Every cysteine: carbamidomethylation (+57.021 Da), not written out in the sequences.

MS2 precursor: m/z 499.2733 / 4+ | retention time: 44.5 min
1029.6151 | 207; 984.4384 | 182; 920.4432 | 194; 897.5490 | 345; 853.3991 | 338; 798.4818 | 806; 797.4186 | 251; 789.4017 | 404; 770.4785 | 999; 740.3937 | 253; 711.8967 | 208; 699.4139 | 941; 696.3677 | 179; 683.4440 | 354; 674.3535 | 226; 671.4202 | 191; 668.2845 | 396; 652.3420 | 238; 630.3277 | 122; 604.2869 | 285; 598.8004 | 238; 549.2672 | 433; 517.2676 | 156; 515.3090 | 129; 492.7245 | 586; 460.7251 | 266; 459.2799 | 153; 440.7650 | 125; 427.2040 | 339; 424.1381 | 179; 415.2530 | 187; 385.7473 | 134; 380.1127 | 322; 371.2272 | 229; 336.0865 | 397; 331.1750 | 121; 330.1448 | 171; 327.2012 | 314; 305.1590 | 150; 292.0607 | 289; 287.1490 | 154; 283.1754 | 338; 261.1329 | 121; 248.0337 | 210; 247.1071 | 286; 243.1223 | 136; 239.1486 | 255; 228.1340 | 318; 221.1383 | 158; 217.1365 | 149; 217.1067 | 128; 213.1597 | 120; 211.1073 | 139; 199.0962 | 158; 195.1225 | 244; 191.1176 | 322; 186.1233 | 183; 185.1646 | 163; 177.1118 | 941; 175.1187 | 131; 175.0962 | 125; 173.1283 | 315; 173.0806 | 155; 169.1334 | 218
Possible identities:
1. TSLRGLAVVLMGKNTM(+15.99)MR [50%]
2. TSLRGLAVVLMGKNTMM(+15.99)R [35%]
The fragments leave the site open.
Protein's organism: Drosophila melanogaster | Precursor neutral mass: 1993.064 Da
Ion assignments for the first candidate: b7 = 699.41; b8 = 798.48; y8^2+ = 492.72; y9^2+ = 549.27; y7-CH4SO = 789.40; y5 = 668.28; b9 = 897.55; y7^2+ = 427.20; y7 = 853.40; y5-CH4SO = 604.29; y8-CH4SO^2+ = 460.73; y13^2+ = 740.39; y10^2+ = 598.80; y8-CH4SO = 920.44; a7 = 671.42; y8 = 984.44; y9-CH4SO^2+ = 517.27; y1 = 175.12; b9-NH3^2+ = 440.77

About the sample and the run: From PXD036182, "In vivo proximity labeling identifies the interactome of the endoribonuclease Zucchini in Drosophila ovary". Organism(s): Drosophila melanogaster. Sample details: material: ovary; extract: streptavidin-enriched biotinylated peptides. Enzymatic digestion was performed using trypsin. Fragment spectra were generated by HCD and measured on Orbitrap Eclipse.